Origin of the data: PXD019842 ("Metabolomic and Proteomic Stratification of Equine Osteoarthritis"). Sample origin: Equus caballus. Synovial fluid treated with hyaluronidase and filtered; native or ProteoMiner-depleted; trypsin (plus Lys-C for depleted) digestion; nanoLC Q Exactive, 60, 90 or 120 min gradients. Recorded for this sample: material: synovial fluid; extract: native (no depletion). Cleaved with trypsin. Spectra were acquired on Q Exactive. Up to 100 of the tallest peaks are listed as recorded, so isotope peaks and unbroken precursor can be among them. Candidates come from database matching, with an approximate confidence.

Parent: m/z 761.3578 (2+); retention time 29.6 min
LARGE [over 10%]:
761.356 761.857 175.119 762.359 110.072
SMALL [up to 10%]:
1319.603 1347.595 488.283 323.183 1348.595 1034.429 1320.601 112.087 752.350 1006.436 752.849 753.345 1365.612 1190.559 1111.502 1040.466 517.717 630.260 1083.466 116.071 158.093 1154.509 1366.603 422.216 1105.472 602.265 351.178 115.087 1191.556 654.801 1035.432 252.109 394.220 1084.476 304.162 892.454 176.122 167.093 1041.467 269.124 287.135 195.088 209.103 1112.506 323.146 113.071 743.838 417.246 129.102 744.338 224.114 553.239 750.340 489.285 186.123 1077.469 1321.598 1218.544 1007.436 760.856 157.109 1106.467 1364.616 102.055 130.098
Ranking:
1) VGGHAGEFGAEALER + a sodium ion in place of a proton (+21.982 Da) (site open) [90%]
Precursor neutral mass: 1520.701 Da
Peak labels:
  102.055 imm E
  110.072 imm H
  112.087 imm R-NH3
  129.102 a2
  157.109 y1-H2O
  158.093 y1-NH3
  167.093 int GH-CO
  175.119 y1
  176.122 y1 iso1
  186.123 a3
  195.088 int GH
  209.103 int HA
  252.109 int GGH
  287.135 y2-NH3
  304.162 y2
  323.146 int GGHA
  323.183 a4
  351.178 b4
  394.220 a5
  417.246 y3
  422.216 b5
  488.283 y4
  489.285 y4 iso1
  517.717 b11++
  553.239 b12++
  602.265 a7
  630.260 b7
  654.801 y12++
  752.350 parent-H2O++
  752.849 parent-H2O++ iso1
  753.345 parent-H2O++ iso2
  761.356 parent++
  761.857 parent++ iso1
  762.359 parent++ iso2
  892.454 y8
  1006.436 a11
  1007.436 a11 iso1
  1034.429 b11
  1035.432 b11 iso1
  1077.469 a12
  1083.466 y10-NH3
  1084.476 y10-NH3 iso1
  1105.472 b12
  1106.467 b12 iso1
  1154.509 y11-NH3
  1190.559 a13
  1191.556 a13 iso1
  1218.544 b13
  1319.603 a14
  1320.601 a14 iso1
  1321.598 a14 iso2
  1347.595 b14
  1348.595 b14 iso1
  1365.612 y13